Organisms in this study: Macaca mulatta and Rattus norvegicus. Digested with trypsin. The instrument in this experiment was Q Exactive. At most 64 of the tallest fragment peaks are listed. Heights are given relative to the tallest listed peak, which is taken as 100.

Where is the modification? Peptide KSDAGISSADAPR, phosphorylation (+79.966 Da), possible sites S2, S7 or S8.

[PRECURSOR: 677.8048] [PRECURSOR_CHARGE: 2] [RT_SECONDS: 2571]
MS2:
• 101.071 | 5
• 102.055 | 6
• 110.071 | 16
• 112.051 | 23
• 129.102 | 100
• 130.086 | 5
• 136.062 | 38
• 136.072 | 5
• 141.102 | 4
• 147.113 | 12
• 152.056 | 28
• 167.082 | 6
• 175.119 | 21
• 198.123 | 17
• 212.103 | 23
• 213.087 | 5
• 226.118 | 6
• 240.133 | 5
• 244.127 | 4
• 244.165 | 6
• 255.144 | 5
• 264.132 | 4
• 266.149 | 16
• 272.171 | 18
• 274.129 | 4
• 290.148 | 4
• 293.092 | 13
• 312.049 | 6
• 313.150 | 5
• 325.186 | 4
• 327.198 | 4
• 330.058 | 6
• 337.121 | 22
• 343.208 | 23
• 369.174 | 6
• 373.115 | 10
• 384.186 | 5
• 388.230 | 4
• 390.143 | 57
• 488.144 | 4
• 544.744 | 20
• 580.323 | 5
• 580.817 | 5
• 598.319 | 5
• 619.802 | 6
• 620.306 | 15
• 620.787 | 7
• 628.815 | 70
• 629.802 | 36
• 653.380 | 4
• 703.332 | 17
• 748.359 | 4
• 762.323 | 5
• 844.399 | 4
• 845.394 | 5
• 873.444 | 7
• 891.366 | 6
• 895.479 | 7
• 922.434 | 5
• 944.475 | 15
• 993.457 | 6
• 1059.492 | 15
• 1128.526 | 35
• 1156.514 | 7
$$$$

Position of the modification: S2. Written out: KS(ph)DAGISSADAPR. The signal assigned to y7 at 703.332, y10 at 944.475 and y11 at 1059.492 is compatible with S2 and not with S7. The modification must be on S2, not on S8, to fit y7 at 703.332, y10 at 944.475 and y11 at 1059.492.

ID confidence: confident, 99%
Explained peaks: 175.12 (y1); 198.12 (b2-H3PO4); 255.14 (y2-NH3); 272.17 (y2); 313.15 (b3-H3PO4); 343.21 (y3); 384.19 (b4-H3PO4); 628.82 (p-H3PO4++); 703.33 (y7); 873.44 (y9); 944.48 (y10); 1059.49 (y11); 1128.53 (y12-H3PO4)